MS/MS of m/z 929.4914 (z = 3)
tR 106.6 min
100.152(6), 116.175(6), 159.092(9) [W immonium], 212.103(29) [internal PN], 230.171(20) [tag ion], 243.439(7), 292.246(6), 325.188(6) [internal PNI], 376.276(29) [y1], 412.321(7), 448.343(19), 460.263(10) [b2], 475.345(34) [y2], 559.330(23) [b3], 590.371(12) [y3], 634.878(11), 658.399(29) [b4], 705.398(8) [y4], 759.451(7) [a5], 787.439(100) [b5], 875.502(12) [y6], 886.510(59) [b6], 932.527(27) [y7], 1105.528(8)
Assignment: (+229.16)-ETVVEVPNITWEDIGGLDDVK(+229.16)
P(correct): 99%
Elemental formula: C119[13C]8H202N26[15N]2O41 | Precursor error: -9.6 ppm | Intensity explained: 86% | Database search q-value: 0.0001 | Protein match: Transitional endoplasmic reticulum ATPase (vcp, Q7ZU99) | Organism: Danio rerio | Measured neutral mass: 2785.452 Da | Residues whose order the peaks leave open: E1-T2, P7-I14, G16-L17

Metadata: organism=Danio rerio. The sample: material: liver; time: 21 days exposure. The digesting enzyme was trypsin. Instrument | Q Exactive.